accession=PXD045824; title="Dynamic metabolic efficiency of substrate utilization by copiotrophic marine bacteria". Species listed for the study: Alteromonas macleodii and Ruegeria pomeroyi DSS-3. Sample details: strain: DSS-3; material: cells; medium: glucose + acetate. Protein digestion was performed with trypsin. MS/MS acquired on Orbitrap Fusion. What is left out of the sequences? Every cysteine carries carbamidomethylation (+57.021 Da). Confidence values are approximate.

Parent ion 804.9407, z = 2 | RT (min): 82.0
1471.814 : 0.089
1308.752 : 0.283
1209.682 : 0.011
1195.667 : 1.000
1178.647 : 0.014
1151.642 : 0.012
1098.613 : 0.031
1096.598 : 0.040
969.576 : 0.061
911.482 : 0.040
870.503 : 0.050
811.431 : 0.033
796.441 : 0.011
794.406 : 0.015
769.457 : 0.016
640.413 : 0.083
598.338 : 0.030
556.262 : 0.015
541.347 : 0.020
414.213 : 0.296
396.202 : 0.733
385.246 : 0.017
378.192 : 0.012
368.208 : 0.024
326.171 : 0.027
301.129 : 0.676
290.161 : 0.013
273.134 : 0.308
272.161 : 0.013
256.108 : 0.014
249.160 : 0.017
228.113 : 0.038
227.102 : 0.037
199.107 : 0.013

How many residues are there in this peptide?
14 amino acid residues.

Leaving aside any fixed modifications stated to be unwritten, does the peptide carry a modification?
The answer is no.

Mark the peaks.
  385.246 y4
  541.347 y5
  640.413 y6
  769.457 y7
  870.503 y8
  969.576 y9
  1098.613 y10
  1195.667 y11
  598.338 y11(2+)
  1308.752 y12
  1471.814 y13
  301.129 b2
  414.213 b3
  1178.647 y11-NH3
  396.202 b3-H2O
  273.134 a2
  199.107 internal PE-CO
  227.102 internal PE
  326.171 internal PEV
  556.262 internal PEVTE

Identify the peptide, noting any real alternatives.
  HYIPEVTEVRPVAV [very high, 99%]